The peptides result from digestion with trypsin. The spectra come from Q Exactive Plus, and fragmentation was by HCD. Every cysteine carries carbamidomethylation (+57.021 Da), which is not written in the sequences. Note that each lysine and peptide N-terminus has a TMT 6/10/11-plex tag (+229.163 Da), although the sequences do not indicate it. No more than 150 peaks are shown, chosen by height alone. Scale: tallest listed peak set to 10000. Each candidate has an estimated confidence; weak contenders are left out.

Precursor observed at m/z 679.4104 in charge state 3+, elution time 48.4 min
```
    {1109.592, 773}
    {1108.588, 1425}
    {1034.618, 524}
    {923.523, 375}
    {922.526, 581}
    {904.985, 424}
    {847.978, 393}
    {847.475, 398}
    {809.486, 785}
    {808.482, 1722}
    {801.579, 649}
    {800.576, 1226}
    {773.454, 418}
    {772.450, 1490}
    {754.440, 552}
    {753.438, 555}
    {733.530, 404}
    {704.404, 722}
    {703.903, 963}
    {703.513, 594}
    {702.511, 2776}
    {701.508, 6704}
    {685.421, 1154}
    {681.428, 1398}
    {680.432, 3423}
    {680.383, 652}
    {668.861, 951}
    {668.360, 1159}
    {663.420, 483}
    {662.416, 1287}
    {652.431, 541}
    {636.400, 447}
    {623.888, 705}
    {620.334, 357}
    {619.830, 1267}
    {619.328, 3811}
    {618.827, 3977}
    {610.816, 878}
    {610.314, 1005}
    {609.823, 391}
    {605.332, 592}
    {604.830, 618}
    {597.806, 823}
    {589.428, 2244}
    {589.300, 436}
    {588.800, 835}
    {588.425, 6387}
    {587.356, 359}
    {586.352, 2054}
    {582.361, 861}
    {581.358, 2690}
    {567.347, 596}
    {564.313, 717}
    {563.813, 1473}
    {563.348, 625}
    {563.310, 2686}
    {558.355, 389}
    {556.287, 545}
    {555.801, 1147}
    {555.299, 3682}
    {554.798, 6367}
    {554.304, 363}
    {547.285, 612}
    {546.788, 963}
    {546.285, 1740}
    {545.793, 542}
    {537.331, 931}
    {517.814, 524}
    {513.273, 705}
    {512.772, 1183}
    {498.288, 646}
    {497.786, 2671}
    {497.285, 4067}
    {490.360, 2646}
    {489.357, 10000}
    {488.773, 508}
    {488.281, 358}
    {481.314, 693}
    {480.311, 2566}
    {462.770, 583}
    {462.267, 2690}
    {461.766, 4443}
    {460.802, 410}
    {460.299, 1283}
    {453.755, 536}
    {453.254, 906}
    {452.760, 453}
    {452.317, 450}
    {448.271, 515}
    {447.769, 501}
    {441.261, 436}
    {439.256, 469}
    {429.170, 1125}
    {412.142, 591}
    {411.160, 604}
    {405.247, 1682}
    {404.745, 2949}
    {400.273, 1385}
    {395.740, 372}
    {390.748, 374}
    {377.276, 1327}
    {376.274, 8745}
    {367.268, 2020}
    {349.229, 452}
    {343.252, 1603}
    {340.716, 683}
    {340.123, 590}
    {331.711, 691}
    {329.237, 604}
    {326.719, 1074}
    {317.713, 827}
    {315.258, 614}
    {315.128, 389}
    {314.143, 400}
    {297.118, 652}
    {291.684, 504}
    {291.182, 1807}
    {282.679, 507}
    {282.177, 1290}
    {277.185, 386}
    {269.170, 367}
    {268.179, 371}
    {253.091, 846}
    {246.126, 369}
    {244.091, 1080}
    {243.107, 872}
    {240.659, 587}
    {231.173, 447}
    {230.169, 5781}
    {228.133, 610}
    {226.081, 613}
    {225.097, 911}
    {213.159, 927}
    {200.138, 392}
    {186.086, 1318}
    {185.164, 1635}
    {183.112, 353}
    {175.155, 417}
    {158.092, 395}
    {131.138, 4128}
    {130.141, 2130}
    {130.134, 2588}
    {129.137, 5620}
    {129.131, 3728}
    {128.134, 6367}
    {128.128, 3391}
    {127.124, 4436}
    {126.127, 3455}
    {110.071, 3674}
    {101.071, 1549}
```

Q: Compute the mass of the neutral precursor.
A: Multiplying (m/z − 1.00728) by 3 gives a neutral mass of 2035.209 Da.

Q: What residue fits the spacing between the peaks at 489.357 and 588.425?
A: The distance between the peaks is 99.068, which fits the residue mass of valine (V), 99.068.

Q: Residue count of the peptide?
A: 14 amino acid residues.

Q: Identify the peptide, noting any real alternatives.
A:
- LHTVQNADQVLVLK, 99%

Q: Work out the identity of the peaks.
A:
* 101.071 = Imm-Q
* 110.071 = Imm-H
* 126.127 = tag reporter
* 127.124 = tag reporter
* 128.128 = tag reporter
* 128.134 = tag reporter
* 129.131 = tag reporter
* 129.137 = tag reporter
* 130.134 = tag reporter
* 130.141 = tag reporter
* 131.138 = tag reporter
* 158.092 = int. NA-CO
* 185.164 = int. VL-CO
* 186.086 = int. NA
* 200.138 = int. VQ-CO
* 213.159 = int. VL
* 228.133 = int. VQ
* 230.169 = tag ion
* 231.173 = tag ion iso1
* 240.659 = b2²⁺
* 243.107 = int. QN
* 244.091 = int. DQ
* 282.177 = b3-H2O²⁺
* 282.679 = b3-H2O²⁺ iso1
* 291.182 = b3²⁺
* 291.684 = b3²⁺ iso1
* 314.143 = int. QNA
* 315.128 = int. ADQ
* 315.258 = a1
* 331.711 = b4-H2O²⁺
* 340.716 = b4²⁺
* 343.252 = b1
* 376.274 = y1
* 377.276 = y1 iso1
* 395.740 = b5-H2O²⁺
* 404.745 = b5²⁺
* 405.247 = b5²⁺ iso1
* 429.170 = int. QNAD
* 452.317 = a2
* 452.760 = b6-H2O²⁺
* 453.254 = b6-NH3²⁺
* 453.755 = b6-NH3²⁺ iso1
* 461.766 = b6²⁺
* 462.267 = b6²⁺ iso1
* 462.770 = b6²⁺ iso2
* 480.311 = b2
* 481.314 = b2 iso1
* 488.281 = b7-H2O²⁺
* 488.773 = b7-NH3²⁺
* 489.357 = y2
* 490.360 = y2 iso1
* 497.285 = b7²⁺
* 497.786 = b7²⁺ iso1
* 498.288 = b7²⁺ iso2
* 545.793 = b8-H2O²⁺
* 546.285 = b8-NH3²⁺
* 546.788 = b8-NH3²⁺ iso1
* 547.285 = b8-NH3²⁺ iso2
* 554.798 = b8²⁺
* 555.299 = b8²⁺ iso1
* 555.801 = b8²⁺ iso2
* 563.348 = b3-H2O
* 581.358 = b3
* 582.361 = b3 iso1
* 588.425 = y3
* 589.428 = y3 iso1
* 609.823 = b9-H2O²⁺
* 610.314 = b9-NH3²⁺
* 610.816 = b9-NH3²⁺ iso1
* 618.827 = b9²⁺
* 619.328 = b9²⁺ iso1
* 619.830 = b9²⁺ iso2
* 620.334 = b9²⁺ iso3
* 662.416 = b4-H2O
* 663.420 = b4-H2O iso1
* 668.360 = b10²⁺
* 668.861 = b10²⁺ iso1
* 701.508 = y4
* 702.511 = y4 iso1
* 703.513 = y4 iso2
* 800.576 = y5
* 801.579 = y5 iso1
* 808.482 = b5
* 809.486 = b5 iso1
* 922.526 = b6
* 923.523 = b6 iso1
* 1108.588 = b8
* 1109.592 = b8 iso1

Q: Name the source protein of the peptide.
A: Antigen peptide transporter 2 (Tap2, P36371), residues 662 to 675.

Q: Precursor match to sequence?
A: Compared with the calculated m/z (679.4138), the error amounts to -5.0 ppm.

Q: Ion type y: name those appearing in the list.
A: y1, y2, y3, y4 and y5.

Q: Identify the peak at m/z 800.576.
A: mz=800.576; ion=y5; description=the last 5 residues (VLVLK), charge 1+